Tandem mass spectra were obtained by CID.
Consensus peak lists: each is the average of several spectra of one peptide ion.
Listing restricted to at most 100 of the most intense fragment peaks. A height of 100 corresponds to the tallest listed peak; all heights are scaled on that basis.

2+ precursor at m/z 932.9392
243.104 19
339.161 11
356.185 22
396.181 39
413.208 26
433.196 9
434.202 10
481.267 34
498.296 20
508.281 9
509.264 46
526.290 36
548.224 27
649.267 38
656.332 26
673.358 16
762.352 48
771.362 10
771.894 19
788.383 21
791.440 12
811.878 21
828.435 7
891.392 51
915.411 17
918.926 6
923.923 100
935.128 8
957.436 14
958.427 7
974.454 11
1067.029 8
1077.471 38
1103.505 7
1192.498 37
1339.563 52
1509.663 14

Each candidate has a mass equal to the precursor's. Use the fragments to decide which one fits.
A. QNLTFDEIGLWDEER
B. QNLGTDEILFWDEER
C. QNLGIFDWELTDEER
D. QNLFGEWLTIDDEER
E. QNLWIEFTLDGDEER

(C)
Match counts for b and y ions: 7 for A, 7 for B, 18 for C, 6 for D and 6 for E.

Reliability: 99%
Interpreted peaks:
b2: 243.10
b3-NH3: 339.16
b3: 356.19
b4-NH3: 396.18
b4: 413.21
y3: 433.20
a5: 498.30
b5-H2O: 508.28
b5-NH3: 509.26
b5: 526.29
y4: 548.22
y5: 649.27
b6-NH3: 656.33
b6: 673.36
y6: 762.35
b7-NH3: 771.36
b7: 788.38
y13++: 811.88
y7: 891.39
p-H2O++: 923.92
b8-NH3: 957.44
b8-NH3 M+1: 958.43
b8: 974.45
y8: 1077.47
b9: 1103.51
y9: 1192.50
y10: 1339.56
y12: 1509.66